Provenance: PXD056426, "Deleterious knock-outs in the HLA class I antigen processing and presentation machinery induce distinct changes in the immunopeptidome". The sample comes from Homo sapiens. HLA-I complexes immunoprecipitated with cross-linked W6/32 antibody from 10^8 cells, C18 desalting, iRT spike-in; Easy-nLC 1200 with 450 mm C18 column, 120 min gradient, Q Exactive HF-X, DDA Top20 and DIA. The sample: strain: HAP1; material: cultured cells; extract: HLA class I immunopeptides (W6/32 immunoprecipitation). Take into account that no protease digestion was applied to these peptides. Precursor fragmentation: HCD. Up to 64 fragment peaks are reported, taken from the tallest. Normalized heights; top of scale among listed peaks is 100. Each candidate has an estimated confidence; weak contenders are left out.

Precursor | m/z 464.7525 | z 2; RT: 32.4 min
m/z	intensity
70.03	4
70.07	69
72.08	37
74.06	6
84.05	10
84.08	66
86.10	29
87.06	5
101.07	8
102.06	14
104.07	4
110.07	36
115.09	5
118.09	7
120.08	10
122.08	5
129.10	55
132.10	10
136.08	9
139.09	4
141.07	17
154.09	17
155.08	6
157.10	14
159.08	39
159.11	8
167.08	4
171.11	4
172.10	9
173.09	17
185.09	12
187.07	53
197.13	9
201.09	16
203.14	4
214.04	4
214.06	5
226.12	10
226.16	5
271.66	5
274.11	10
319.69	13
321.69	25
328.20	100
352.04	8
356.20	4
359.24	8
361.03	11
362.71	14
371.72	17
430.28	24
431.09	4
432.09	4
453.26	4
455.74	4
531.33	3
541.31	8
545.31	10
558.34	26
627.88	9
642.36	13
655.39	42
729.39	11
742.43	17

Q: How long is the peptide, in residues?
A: The peptide is 9 residues long.

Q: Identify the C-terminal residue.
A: Leucine or isoleucine [L/I].

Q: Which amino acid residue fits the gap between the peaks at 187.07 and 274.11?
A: Delta = 87.04; match: serine (S) (residue mass 87.03).

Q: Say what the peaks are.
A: 70.07: imm P; 84.05: imm E-H2O; 86.10: imm L/I; 101.07: imm Q; 102.06: imm E; 132.10: y1; 157.10: int. SP-CO; 159.08: a2; 167.08: int. SP-H2O; 185.09: int. SP; 187.07: b2; 203.14: y2; 226.12: int. PQ; 274.11: b3; 319.69: y6-NH3^2; 328.20: y6^2; 359.24: y3; 362.71: y7-H2O^2; 371.72: y7^2; 430.28: y4; 453.26: int. PQAR; 455.74: precursor-H2O^2; 541.31: y5-NH3; 558.34: y5; 655.39: y6; 742.43: y7

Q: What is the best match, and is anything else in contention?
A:
1. GESPQARAL - 0.99

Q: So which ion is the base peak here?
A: The peak at m/z 328.20 is assigned to y6^2, which represents the last 6 residues (PQARAL), charge 2+.